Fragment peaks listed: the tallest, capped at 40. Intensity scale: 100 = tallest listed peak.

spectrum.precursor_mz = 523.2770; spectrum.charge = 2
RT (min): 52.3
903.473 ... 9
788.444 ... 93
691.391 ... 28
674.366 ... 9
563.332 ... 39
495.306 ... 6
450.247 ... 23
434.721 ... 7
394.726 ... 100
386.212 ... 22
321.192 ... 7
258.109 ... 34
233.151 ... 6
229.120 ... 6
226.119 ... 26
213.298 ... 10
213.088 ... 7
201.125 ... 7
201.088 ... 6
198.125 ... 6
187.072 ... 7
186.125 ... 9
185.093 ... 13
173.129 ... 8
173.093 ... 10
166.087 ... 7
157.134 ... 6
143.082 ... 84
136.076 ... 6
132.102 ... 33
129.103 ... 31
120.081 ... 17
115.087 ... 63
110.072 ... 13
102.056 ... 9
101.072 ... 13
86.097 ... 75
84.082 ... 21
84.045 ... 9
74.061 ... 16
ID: AADPQIRQF
Assignment confidence: high, 99%
Molecular formula: C46H72N14O14
Error: +4.0 ppm
Matched intensity: 77%
Backbone bonds with an ion: 6 of 8
From protein: Importin-4 (IPO4, Q8TEX9)
Species: Homo sapiens
Observed mass: 1044.539 Da
Order not shown by the fragments: R7-Q8
Peak identities:
y1: 166.09
y3: 450.25
y4: 563.33
y5: 691.39
y6: 788.44
y6++: 394.73
y7: 903.47
b2: 143.08
b3: 258.11
y5-NH3: 674.37
y6-NH3++: 386.21
a2: 115.09
DP-CO internal: 185.09
AD internal: 187.07
PQ-CO internal: 198.13
DP internal: 213.09
PQ internal: 226.12
PQIR internal: 495.31
imm(Q-NH3): 84.05
imm(L/I): 86.10
imm(Q): 101.07
imm(F): 120.08

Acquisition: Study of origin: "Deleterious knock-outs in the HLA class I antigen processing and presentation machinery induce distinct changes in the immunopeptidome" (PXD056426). Sample species: Homo sapiens. Experimental condition: strain: HAP1; material: cultured cells; extract: HLA class I immunopeptides (W6/32 immunoprecipitation). No protease was used to prepare these peptides. Recorded with HCD fragmentation (instrument: Q Exactive HF).